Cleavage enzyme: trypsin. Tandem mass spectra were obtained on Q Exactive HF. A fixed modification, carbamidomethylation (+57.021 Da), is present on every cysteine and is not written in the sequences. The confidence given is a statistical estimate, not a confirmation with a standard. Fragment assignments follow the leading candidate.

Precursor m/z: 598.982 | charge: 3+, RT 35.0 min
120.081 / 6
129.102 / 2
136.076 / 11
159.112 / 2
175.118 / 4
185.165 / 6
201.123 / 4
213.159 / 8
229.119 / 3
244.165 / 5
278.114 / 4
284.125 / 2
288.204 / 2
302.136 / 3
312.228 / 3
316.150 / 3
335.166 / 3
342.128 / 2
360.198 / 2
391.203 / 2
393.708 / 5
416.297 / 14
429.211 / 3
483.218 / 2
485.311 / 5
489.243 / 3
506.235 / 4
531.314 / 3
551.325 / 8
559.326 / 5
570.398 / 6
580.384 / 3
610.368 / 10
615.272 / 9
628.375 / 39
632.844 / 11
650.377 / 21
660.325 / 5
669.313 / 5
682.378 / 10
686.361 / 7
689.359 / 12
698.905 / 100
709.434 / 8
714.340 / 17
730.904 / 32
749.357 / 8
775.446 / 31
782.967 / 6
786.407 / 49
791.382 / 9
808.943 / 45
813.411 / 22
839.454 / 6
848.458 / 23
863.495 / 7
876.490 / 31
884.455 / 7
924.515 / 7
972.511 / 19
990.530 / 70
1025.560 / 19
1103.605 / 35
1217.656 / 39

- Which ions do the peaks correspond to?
  175.118,y1 +R
288.204,y2 +L
416.297,y3 +K
628.375,y5 +PD
775.446,y6 +F
876.490,y7 +T
990.530,y8 +N
1103.605,y9 +L
1217.656,y10 +N
302.136,b3 +VSD
610.368,y5-H2O
972.511,y8-H2O
284.125,b3-H2O
159.112,a2
316.150,SDL internal
120.081,Imm-F
136.076,Imm-Y

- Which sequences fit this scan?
    VSDLYNLNTFPDKLR | 0.99

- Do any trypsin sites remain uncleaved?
  1; cleavage was missed after K13.

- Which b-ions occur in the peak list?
  b3.

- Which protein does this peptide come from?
  Adenylosuccinate synthetase (PPAR00522_LOCUS1097, A0A7S0UPU2, Polytomella parva), residues 199 to 213.